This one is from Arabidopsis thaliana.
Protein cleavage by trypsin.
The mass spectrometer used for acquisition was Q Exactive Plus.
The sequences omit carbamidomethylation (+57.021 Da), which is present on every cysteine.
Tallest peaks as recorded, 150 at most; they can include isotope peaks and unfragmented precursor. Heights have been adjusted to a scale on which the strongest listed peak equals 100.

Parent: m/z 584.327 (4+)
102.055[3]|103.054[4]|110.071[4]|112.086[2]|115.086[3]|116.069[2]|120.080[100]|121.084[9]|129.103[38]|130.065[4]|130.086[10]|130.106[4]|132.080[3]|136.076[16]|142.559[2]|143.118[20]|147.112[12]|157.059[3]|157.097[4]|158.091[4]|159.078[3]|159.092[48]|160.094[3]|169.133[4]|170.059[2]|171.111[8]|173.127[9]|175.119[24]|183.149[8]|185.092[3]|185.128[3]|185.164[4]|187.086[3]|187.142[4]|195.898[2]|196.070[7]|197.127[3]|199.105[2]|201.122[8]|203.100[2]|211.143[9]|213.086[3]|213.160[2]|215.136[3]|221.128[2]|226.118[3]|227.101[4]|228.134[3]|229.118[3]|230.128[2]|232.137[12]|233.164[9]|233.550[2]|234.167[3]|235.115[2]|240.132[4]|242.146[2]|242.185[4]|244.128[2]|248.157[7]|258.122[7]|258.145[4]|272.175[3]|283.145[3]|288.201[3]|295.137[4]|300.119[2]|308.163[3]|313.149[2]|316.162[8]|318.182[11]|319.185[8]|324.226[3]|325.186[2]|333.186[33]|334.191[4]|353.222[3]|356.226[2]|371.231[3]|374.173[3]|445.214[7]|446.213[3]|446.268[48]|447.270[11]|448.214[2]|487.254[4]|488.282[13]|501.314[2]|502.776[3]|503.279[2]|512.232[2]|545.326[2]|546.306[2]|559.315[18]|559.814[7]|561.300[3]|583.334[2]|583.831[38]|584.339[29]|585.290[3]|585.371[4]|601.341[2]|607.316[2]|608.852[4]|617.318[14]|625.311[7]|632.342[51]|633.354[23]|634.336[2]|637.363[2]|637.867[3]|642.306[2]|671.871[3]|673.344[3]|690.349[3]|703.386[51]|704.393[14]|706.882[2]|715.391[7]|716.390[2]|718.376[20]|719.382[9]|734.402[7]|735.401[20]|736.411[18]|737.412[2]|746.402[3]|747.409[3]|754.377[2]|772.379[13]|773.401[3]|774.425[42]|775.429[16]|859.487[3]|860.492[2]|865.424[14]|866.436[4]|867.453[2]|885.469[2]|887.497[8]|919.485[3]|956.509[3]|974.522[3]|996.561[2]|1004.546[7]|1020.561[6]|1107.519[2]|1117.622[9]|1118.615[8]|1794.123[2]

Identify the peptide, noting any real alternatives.
1) LKEPHAAISGIVGSSLAAWITGR	99%

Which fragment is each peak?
[(102.055, "immonium E"), (110.071, "immonium H"), (112.086, "immonium R-NH3"), (129.103, "int. VG-CO"), (130.106, "int. VG-CO isotope"), (143.118, "int. GI-CO"), (157.097, "int. VG"), (158.091, "y1-NH3"), (159.092, "immonium W"), (160.094, "immonium W isotope"), (171.111, "int. GI"), (173.127, "int. IS-CO"), (175.119, "y1"), (185.128, "int. AI"), (185.164, "int. IV-CO"), (187.142, "int. IT-CO"), (197.127, "int. IT-H2O"), (199.105, "int. EP-CO"), (201.122, "int. IS"), (213.160, "int. IV"), (215.136, "int. IT"), (226.118, "int. VGS-H2O"), (227.101, "int. EP"), (230.128, "int. AW-CO"), (232.137, "y2"), (235.115, "int. PH"), (242.185, "b2"), (244.128, "int. VGS"), (258.122, "int. AW"), (308.163, "y5-NH3²⁺"), (316.162, "y3-NH3"), (333.186, "y3"), (334.191, "y3 isotope"), (353.222, "b3-H2O"), (371.231, "b3"), (446.268, "y4"), (447.270, "y4 isotope"), (502.776, "b10²⁺"), (503.279, "b10²⁺ isotope"), (559.315, "b11²⁺"), (559.814, "b11²⁺ isotope"), (608.852, "b12²⁺"), (632.342, "y5"), (637.363, "b13²⁺"), (637.867, "b13²⁺ isotope"), (671.871, "b14-H2O²⁺"), (703.386, "y6"), (704.393, "y6 isotope"), (715.391, "b15-H2O²⁺"), (774.425, "y7"), (775.429, "y7 isotope"), (887.497, "y8"), (956.509, "y9-H2O"), (974.522, "y9"), (1004.546, "b10"), (1117.622, "b11")]

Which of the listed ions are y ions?
y1, y2, y3, y4, y5, y6, y7, y8 and y9.

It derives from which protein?
Expressed protein (At2g44640, O80503), residues 291 to 313; the same sequence is also encoded elsewhere (other genes: 1).